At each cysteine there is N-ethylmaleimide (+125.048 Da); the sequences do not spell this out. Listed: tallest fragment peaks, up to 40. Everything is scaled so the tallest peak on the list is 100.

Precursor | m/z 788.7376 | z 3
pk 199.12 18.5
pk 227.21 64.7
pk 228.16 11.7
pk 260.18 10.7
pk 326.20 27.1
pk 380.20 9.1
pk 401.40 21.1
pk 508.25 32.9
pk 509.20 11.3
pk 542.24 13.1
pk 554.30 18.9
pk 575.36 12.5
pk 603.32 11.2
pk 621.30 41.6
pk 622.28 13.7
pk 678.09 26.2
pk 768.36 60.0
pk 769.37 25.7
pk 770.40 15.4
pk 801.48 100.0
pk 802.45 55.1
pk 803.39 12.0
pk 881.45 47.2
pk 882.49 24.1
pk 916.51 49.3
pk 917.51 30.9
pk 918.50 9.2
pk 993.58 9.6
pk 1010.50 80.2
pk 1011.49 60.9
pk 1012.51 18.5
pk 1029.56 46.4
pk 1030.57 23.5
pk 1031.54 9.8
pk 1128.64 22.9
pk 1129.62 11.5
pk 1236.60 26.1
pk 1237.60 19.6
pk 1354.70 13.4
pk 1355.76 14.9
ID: (+42.01)-EAHQLFLEPEVLDPESVELK 0.40
Measured neutral mass: 2363.191 Da
Fragment matches: y_7 = 801.48, b_8 = 1010.50, b_8 M+1 = 1011.49, b_6 = 768.36, y_7 M+1 = 802.45, y_8 = 916.51, b_7 = 881.45, y_9 = 1029.56, b_5 = 621.30, b_4 = 508.25, y_8 M+1 = 917.51, y_12^2 = 678.09, b_10 = 1236.60, b_6 M+1 = 769.37, b_7 M+1 = 882.49, y_9 M+1 = 1030.57, y_10 = 1128.64, y_7^2 = 401.40, b_10 M+1 = 1237.60, b_9^2 = 554.30, b_5 M+1 = 622.28, y_12 = 1354.70, y_5 = 575.36, y_10 M+1 = 1129.62, b_4 M+1 = 509.20, b_5-H2O = 603.32, y_2 = 260.18, b_3 = 380.20

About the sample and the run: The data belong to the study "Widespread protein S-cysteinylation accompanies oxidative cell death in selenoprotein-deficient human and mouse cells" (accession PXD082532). The study covers Homo sapiens and Mus musculus. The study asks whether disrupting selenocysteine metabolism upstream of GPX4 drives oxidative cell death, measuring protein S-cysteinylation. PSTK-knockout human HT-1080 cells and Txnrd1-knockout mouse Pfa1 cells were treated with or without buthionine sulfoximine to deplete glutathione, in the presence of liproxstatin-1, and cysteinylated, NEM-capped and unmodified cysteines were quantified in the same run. The sample: extract: in-gel tryptic digest. Cleavage enzyme: trypsin. Precursors were fragmented using HCD; instrument: Orbitrap Fusion Lumos. Expect fragment mass errors of up to 0.5 m/z.